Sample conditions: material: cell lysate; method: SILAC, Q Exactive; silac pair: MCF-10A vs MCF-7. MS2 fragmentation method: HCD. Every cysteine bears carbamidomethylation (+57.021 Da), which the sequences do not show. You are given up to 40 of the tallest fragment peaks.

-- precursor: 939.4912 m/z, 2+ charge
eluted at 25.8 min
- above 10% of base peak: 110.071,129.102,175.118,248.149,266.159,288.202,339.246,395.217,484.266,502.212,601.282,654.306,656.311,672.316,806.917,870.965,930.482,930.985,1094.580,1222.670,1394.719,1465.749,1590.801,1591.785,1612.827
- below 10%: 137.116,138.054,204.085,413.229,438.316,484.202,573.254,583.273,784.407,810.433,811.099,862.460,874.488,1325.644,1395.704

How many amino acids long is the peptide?
16 residues.

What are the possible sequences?
1) HKFAGDKGYLTKEDLR (99%)

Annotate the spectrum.
175.118 y1, 288.202 y2, 874.488 y7, 1094.580 y9, 1222.670 y10, 1394.719 y12, 1465.749 y13, 1612.827 y14, 806.917 y14^2, 870.965 y15^2, 266.159 b2, 413.229 b3, 484.266 b4, 656.311 b6, 784.407 b7, 248.149 b2-18, 395.217 b3-18, 930.482 precursor-18^2, 930.985 precursor-17^2, 110.071 immonium H